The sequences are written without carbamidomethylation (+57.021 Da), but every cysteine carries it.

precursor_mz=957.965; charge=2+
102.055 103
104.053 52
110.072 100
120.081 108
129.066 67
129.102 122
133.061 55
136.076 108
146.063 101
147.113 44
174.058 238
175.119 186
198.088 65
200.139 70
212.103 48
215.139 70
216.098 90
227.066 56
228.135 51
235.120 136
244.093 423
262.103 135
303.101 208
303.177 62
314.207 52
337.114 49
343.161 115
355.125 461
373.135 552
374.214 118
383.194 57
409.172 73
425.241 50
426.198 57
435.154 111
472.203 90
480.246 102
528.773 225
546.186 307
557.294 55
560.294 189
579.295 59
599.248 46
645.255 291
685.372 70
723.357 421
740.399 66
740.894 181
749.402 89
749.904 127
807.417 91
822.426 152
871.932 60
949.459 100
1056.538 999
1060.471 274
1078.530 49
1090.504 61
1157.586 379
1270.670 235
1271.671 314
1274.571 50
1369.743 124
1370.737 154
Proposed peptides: {"(carb)-MENQVLTPHVYWAQR": 0.90}
Elemental formula: C85H127N25O24S; Share of listed intensity explained: 57%; Cleavages seen: 12 of 14; Protein match: Very-long-chain (3R)-3-hydroxyacyl-CoA dehydratase 3 (HACD3, Q9P035); Position in protein: 1-15; Taxon: Homo sapiens; Precursor neutral mass: 1913.915 Da; Order not shown by the fragments: M1-N3
What each peak is:
102.055 103 immonium E
104.053 52 immonium M
110.072 100 immonium H
120.081 108 none
129.066 67 none
129.102 122 none
133.061 55 none
136.076 108 immonium Y
146.063 101 none
147.113 44 none
174.058 238 none
175.119 186 y1
198.088 65 none
200.139 70 int(QV-CO)
212.103 48 none
215.139 70 int(LT)
216.098 90 int(EN-CO)
227.066 56 none
228.135 51 int(QV)
235.120 136 int(PH)
244.093 423 int(EN)
262.103 135 none
303.101 208 none
303.177 62 y2
314.207 52 int(VLT)
337.114 49 none
343.161 115 none
355.125 461 none
373.135 552 none
374.214 118 y3
383.194 57 none
409.172 73 none
425.241 50 none
426.198 57 none
435.154 111 none
472.203 90 none
480.246 102 y7++
528.773 225 y8++
546.186 307 none
557.294 55 none
560.294 189 y4
579.295 59 y9++
599.248 46 none
645.255 291 none
685.372 70 y11++
723.357 421 y5
740.399 66 y12-H2O++
740.894 181 y12-NH3++
749.402 89 y12++
749.904 127 y12++ isotope
807.417 91 none
822.426 152 y6
871.932 60 none
949.459 100 parent-NH3++
1056.538 999 y8
1060.471 274 none
1078.530 49 none
1090.504 61 none
1157.586 379 y9
1270.670 235 y10
1271.671 314 y10 isotope
1274.571 50 none
1369.743 124 y11
1370.737 154 y11 isotope

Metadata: The material is from Homo sapiens. Conditions of this sample: method: Q Exactive, LC-MS/MS. Digestion was done with trypsin. Precursor fragmentation: HCD.